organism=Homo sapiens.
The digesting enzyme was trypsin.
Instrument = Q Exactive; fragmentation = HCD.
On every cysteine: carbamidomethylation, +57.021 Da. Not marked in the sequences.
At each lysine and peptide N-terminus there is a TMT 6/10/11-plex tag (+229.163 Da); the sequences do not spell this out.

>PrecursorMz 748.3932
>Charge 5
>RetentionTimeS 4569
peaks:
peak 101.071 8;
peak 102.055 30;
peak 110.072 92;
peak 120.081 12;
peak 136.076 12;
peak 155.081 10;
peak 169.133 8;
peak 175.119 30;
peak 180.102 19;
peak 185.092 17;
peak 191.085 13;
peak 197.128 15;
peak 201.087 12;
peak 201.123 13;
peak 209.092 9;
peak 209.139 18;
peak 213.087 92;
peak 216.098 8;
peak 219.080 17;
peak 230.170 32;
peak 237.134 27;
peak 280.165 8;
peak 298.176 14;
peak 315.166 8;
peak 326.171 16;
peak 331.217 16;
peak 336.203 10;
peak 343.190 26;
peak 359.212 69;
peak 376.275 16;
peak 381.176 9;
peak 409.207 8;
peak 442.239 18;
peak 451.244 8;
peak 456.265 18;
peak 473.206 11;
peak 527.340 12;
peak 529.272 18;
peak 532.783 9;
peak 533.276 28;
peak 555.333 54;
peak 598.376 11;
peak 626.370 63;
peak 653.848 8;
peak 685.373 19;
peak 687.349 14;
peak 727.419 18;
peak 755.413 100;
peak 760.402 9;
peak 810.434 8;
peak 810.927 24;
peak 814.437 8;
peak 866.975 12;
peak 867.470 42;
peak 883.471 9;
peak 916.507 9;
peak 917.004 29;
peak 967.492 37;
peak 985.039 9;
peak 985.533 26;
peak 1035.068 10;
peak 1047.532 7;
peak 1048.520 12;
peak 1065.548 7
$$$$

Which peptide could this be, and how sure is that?
EPVAEPDIM[Oxidation]ATNGVVHVITNVLQPPAN[Deamidated]RPQER - near certain, 98%

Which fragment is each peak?
101.071: imm Q; 102.055: imm E; 110.072: imm H; 169.133: PV-CO internal; 175.119: y1; 185.092: PD-CO internal; 191.085: M[Oxidation]A-CO internal; 197.128: PV internal; 201.087: AE internal; 209.139: VH-CO internal; 213.087: PD internal; 216.098: TN internal; 219.080: M[Oxidation]A internal; 230.170: cleaved tag; 237.134: VH internal; 315.166: TNV internal; 326.171: PDI internal; 331.217: a1; 336.203: VVH internal; 343.190: y5 2+; 359.212: b1; 381.176: PPAN[Deamidated] internal; 456.265: b2; 473.206: PDIM[Oxidation] internal; 527.340: a3; 529.272: y4; 533.276: y9 2+; 555.333: b3; 598.376: a4; 626.370: b4; 653.848: y11 2+; 685.373: y5; 727.419: a5; 755.413: b5; 760.402: y13 2+; 810.927: y14 2+; 867.470: y15 2+; 917.004: y16 2+; 967.492: b7; 985.533: y17 2+; 1035.068: y18 2+; 1047.532: y9-H2O; 1048.520: y9-NH3; 1065.548: y9

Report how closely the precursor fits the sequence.
The calculated m/z is 748.3955, so the error is -3.0 ppm.

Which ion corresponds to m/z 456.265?
m/z 456.265 = b2; the first 2 residues (EP), charge 1+.